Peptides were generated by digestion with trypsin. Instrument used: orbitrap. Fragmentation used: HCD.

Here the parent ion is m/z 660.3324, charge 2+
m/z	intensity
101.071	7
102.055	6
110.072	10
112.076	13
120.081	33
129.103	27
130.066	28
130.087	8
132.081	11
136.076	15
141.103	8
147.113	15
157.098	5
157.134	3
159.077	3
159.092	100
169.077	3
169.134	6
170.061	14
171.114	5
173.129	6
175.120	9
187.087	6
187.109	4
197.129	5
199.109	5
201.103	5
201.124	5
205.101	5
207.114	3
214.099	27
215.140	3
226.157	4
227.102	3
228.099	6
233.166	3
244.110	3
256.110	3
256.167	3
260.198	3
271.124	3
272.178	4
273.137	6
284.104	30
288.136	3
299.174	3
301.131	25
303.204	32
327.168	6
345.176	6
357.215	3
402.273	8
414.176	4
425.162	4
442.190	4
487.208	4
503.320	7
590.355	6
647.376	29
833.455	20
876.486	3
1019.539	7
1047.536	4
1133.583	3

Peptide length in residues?
Number of residues: 10.

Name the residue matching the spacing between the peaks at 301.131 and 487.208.
It works out to 186.077, which fits tryptophan (W) (residue mass 186.079).

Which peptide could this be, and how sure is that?
WNWWGSTVK(+27.99)K (90%)

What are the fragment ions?
129.103 (y1-H2O+), 130.087 (y1-NH3+), 147.113 (y1+), 159.092 (imm. W), 173.129 (int(TV-CO)), 201.124 (int(TV)), 244.110 (int(WG)), 256.167 (int(VK(+27.99))), 273.137 (a2+), 284.104 (b2-NH3+), 301.131 (b2+), 303.204 (y2+), 345.176 (int(GSTV)), 357.215 (int(TVK(+27.99))), 402.273 (y3+), 487.208 (b3+), 503.320 (y4+), 590.355 (y5+), 647.376 (y6+), 833.455 (y7+), 1019.539 (y8+), 1133.583 (y9+)

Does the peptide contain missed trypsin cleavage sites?
No site was missed.

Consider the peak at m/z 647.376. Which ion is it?
Ion: y6+. m/z: 647.376. Corresponds to the last 6 residues (GSTVKK), charge 1+.